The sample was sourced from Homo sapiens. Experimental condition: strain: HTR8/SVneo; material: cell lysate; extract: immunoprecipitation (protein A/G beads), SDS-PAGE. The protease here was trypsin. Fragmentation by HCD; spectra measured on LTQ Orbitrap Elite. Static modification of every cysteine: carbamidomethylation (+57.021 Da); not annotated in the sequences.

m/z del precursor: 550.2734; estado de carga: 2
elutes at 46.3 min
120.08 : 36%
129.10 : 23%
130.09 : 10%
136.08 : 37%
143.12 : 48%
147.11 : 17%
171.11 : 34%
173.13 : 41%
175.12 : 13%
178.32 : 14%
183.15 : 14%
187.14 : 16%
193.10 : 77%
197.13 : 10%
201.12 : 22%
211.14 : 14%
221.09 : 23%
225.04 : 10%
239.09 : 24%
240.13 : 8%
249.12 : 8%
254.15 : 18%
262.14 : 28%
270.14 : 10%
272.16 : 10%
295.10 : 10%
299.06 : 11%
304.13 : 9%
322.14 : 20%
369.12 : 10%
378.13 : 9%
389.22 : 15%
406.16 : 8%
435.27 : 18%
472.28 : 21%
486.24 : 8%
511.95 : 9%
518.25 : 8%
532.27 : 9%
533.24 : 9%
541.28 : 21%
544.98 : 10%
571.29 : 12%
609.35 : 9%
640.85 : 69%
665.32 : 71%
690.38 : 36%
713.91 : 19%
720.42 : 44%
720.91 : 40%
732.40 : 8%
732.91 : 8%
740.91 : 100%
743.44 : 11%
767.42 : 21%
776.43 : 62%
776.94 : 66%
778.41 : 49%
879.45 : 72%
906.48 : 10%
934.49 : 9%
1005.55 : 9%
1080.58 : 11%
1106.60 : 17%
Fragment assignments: {"Imm-F": 120.08, "y1-H2O": 129.10, "y1-NH3": 130.09, "Imm-Y": 136.08, "y1": 147.11, "y2": 262.14, "b3-H2O": 304.13, "b3": 322.14, "y4": 518.25, "y5": 665.32, "y6": 778.41}
Proposed sequence: ASYLFQQDK (confident)
Modifications: none
Molecular formula: C50H74N12O16
Matched intensity: 20%
Bonds covered: 5 of 8